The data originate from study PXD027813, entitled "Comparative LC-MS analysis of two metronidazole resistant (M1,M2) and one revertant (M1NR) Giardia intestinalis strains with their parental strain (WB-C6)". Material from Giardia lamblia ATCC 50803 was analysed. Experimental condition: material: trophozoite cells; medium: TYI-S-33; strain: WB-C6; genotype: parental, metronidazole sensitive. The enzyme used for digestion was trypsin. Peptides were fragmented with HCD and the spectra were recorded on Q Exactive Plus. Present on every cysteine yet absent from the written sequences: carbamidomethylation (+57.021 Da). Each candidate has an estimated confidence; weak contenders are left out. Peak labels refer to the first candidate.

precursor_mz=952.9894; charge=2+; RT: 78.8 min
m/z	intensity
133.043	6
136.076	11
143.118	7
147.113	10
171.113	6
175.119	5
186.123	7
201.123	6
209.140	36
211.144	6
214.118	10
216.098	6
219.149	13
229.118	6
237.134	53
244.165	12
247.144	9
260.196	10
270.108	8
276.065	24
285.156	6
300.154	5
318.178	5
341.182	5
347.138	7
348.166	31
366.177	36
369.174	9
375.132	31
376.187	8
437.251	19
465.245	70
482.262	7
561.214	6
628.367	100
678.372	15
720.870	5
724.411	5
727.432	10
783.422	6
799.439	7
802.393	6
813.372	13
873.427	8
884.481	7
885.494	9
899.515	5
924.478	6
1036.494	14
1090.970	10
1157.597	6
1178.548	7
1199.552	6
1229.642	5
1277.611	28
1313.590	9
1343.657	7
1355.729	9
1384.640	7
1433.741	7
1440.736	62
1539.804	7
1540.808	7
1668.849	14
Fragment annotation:
147.113 → y1
260.196 → y2
628.367 → y6
727.432 → y7
899.515 → y9
1157.597 → y11
1440.736 → y13
720.870 → y13++
1539.804 → y14
1668.849 → y15
237.134 → b2
366.177 → b3
465.245 → b4
1178.548 → b10
1277.611 → b11
348.166 → b3-H2O
209.140 → a2
437.251 → a4
143.118 → int. AV-CO
171.113 → int. AV
201.123 → int. VE-CO
229.118 → int. VE
270.108 → int. PGD
369.174 → int. VPGD
482.262 → int. PGDVL
1540.808 → y14 isotope
Best match: HVEVPWEETAVPGDVLK - high, 99%
Mods: none; Elemental formula: C87H133N21O27; Theoretical neutral mass: 1903.9680 Da; Error: -2.0 ppm; Matched intensity: 63%; Bonds covered: 9 of 16; Source protein: Phosphoglucomutase (GL50803_0017254, E2RU18); Position in protein: 191-207; Taxon: Giardia intestinalis; Neutral mass: 1903.964 Da; Residues whose order the peaks leave open: H1-V2, P5-W6, T9-A10, P12-V15